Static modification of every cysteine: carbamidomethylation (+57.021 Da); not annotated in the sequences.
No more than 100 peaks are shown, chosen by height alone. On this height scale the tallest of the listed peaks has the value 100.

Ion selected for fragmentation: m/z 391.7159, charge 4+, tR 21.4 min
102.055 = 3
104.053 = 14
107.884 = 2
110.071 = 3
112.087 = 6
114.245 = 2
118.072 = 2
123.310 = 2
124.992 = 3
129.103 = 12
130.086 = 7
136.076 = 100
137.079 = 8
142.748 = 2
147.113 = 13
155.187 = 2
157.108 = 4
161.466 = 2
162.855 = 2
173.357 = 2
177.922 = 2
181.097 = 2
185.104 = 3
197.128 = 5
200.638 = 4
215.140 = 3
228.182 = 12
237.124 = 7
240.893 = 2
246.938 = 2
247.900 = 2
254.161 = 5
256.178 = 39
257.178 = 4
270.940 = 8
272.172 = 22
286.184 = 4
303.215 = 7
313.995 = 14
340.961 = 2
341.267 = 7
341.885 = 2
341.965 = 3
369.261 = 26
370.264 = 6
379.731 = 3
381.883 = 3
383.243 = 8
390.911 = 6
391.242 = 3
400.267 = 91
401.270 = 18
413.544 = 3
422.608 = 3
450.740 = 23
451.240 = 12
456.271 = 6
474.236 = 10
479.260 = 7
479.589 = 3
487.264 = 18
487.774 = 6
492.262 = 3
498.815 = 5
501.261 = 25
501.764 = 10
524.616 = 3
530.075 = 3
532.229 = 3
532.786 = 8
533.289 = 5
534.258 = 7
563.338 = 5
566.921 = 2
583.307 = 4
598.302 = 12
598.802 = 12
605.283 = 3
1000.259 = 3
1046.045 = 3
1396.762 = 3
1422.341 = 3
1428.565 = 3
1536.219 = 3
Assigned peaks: immonium E (102.06), immonium M (104.05), immonium R-NH3 (112.09), y1-H2O (129.10), y1-NH3 (130.09), immonium Y (136.08), immonium Y isotope (137.08), y1 (147.11), y3^2 (200.64), a2 (228.18), int. PR (254.16), b2 (256.18), b2 isotope (257.18), y2-NH3 (286.18), y2 (303.22), a3 (341.27), b3 (369.26), b3 isotope (370.26), y3-NH3 (383.24), y3 (400.27), y3 isotope (401.27), b7^2 (450.74), b7^2 isotope (451.24), b8-H2O^2 (492.26), b8^2 (501.26), b8^2 isotope (501.76), y8^2 (532.79), y8^2 isotope (533.29), y4 (563.34), y9^2 (598.30), y9^2 isotope (598.80)
Best hit: RVIMERDTYPRK
Conf.: 0.99
Elemental formula: C67H114N22O19S
Bond coverage: 8 of 11
Source protein: H/ACA ribonucleoprotein complex subunit DKC1 (DKC1, O60832)
Protein positions: 368-379
Species: Homo sapiens

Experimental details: Sample species: Homo sapiens. The digesting enzyme was trypsin. Method used for fragmentation: HCD.